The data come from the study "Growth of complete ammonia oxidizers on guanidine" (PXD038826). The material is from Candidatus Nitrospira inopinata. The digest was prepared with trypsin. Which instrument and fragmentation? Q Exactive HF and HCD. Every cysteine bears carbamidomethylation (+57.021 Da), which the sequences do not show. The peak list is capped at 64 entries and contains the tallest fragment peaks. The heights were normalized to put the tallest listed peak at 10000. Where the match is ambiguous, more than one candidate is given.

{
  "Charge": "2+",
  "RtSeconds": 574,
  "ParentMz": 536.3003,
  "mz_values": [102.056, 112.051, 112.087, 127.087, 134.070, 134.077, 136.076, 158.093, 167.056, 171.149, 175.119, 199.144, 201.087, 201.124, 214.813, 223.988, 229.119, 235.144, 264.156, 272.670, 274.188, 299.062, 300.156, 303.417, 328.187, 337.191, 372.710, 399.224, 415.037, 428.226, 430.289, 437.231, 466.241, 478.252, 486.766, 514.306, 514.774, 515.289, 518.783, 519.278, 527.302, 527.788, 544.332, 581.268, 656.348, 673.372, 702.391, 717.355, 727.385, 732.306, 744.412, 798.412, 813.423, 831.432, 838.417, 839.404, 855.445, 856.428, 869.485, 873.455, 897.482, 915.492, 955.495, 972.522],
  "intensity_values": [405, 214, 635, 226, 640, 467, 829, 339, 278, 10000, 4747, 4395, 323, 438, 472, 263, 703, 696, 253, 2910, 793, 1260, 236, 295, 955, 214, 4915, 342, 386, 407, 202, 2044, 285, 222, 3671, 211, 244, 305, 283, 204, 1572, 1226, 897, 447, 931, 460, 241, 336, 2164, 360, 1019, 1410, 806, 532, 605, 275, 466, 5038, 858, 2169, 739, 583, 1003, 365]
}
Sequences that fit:
- VVEAENRVR, probability 0.99
PTMs: none
Theoretical neutral mass: 1070.5833 Da
Mass error: +2.6 ppm
Intensity explained: 81%
Protein match: Putative Efflux transporter, membrane fusion protein (NITINOP_0488, A0A0S4KQK5)
Position in protein: 180-188
Protein's organism: Candidatus Nitrospira
Neutral mass: 1070.586 Da
Ions assigned: Imm-E (102.056) | Imm-R-NH3 (112.087) | y1-NH3 (158.093) | a2 (171.149) | y1 (175.119) | b2 (199.144) | internal EA (201.087) | internal VE-CO (201.124) | internal VE (229.119) | y4-NH3++ (264.156) | y4++ (272.670) | y2 (274.188) | internal VEA (300.156) | b3 (328.187) | y5++ (337.191) | y6++ (372.710) | b4 (399.224) | y7-H2O++ (428.226) | y3 (430.289) | y7++ (437.231) | y8-NH3++ (478.252) | y8++ (486.766) | parent-NH3++ (527.788) | y4 (544.332) | y5-NH3 (656.348) | y5 (673.372) | y6-NH3 (727.385) | y6 (744.412) | b7 (798.412) | y7-H2O (855.445) | y7-NH3 (856.428) | a8 (869.485) | y7 (873.455) | b8 (897.482) | y8-NH3 (955.495) | y8 (972.522)